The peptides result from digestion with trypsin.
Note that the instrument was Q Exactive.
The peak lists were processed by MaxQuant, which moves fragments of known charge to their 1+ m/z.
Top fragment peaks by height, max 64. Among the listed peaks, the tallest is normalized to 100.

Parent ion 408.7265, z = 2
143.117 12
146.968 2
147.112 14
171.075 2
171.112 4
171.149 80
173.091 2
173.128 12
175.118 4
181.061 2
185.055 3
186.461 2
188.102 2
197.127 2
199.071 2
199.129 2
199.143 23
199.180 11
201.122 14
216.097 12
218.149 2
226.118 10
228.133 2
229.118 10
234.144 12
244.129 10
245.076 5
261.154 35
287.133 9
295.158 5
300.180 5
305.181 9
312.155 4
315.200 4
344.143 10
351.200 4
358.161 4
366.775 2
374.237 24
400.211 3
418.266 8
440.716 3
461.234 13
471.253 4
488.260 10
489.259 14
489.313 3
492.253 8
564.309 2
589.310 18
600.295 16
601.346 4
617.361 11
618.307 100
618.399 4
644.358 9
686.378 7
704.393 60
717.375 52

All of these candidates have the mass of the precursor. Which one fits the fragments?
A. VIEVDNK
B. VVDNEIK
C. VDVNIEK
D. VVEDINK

D, that is, VVEDINK.

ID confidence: almost certain, 99%
Ions assigned: y1 at 147.112; a2 at 171.149; b2 at 199.143; internal VE-CO at 201.122; internal IN at 228.133; internal VE at 229.118; y2-NH3 at 244.129; internal ED at 245.076; y2 at 261.154; internal VED at 344.143; internal EDI at 358.161; y3 at 374.237; precursor-NH3²⁺ at 400.211; y4-H2O at 471.253; y4 at 489.259; y5-H2O at 600.295; y5 at 618.307; y6 at 717.375